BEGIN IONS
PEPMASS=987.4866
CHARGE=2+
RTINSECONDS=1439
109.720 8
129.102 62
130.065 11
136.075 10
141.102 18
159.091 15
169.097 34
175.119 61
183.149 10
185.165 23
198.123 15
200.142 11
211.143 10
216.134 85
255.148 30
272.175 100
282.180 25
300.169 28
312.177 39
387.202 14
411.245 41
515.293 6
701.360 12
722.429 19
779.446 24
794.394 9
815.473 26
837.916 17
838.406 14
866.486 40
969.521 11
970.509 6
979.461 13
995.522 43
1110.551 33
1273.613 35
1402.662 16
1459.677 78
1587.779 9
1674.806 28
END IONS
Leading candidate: WISKGEYDESGPTIVHR [very strong]
PTMs: none; Calculated mass: 1972.9643 Da; Precursor mass error: -2.9 ppm; Explained intensity: 70%; Bond coverage: 13 of 16; Termini: one end was not made by the enzyme; Order not fixed by the main ion series: W1-I2, P12-I14
Peak identities:
136.08: imm Y
159.09: imm W
175.12: y1
198.12: int SK-18
216.13: int SK
272.18: a2
300.17: b2
312.18: y2
387.20: b3
411.25: y3
515.29: b4
701.36: b6
722.43: y6
779.45: y7
794.39: y14(2+)
866.49: y8
995.52: y9
1110.55: y10
1273.61: y11
1402.66: y12
1459.68: y13
1587.78: y14
1674.81: y15

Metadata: Sample: Prorocentrum donghaiense. Recorded for this sample: material: cells (field phytoplankton); setting: coastal sea, dinoflagellate bloom area; extract: tryptic peptides, high-pH reversed-phase fraction. Digest: trypsin. Peptides were fragmented with HCD and the spectra were recorded on Q Exactive HF.